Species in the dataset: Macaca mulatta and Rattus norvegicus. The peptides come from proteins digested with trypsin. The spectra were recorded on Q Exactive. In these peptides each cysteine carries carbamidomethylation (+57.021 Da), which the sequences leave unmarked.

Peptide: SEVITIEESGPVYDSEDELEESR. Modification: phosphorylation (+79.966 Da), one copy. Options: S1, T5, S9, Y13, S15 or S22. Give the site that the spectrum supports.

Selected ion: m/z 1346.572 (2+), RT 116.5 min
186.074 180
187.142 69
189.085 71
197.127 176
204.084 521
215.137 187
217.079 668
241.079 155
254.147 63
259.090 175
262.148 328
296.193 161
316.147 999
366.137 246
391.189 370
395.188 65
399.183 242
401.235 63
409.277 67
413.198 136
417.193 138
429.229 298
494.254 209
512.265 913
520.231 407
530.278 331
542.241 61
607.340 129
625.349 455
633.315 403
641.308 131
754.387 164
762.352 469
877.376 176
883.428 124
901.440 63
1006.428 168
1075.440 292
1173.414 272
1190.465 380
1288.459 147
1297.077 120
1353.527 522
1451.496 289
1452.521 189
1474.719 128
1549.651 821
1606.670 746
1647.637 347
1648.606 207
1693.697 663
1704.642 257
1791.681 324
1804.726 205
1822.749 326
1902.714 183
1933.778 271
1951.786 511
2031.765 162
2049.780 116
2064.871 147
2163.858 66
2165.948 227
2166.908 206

With the modification on S15 there is a fit to y9 at 1173.414 and y10 at 1288.459; with it on Y13 there is not. ion(s): y9 at 1173.414, y11 at 1451.496 and y13 at 1647.637 | fits: S15 | does not fit: S9. Placement on S15 fits y4 at 520.231, y5 at 633.315 and y6 at 762.352; placement on S22 does not. The modified site is S15, giving SEVITIEESGPVYDS(+79.97)EDELEESR.

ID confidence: 99%
Fragment matches: 262.148 y2; 391.189 y3; 520.231 y4; 633.315 y5; 762.352 y6; 877.376 y7; 1006.428 y8; 1173.414 y9; 1288.459 y10; 1451.496 y11; 1647.637 y13; 1704.642 y14; 1791.681 y15; 2049.780 y17; 217.079 b2; 316.147 b3; 429.229 b4; 530.278 b5; 901.440 b8; 1075.440 y9-H3PO4; 1190.465 y10-H3PO4; 1353.527 y11-H3PO4; 1549.651 y13-H3PO4; 1606.670 y14-H3PO4; 1693.697 y15-H3PO4; 1822.749 y16-H3PO4; 1902.714 y16-H2O; 1951.786 y17-H3PO4; 2031.765 y17-H2O; 2064.871 y18-H3PO4; 512.265 b5-H2O; 625.349 b6-H2O; 754.387 b7-H2O; 883.428 b8-H2O; 189.085 a2; 401.235 a4; 187.142 int(IT-CO); 197.127 int(PV); 215.137 int(IT); 241.079 int(EE-H2O); 254.147 int(GPV); 259.090 int(EE)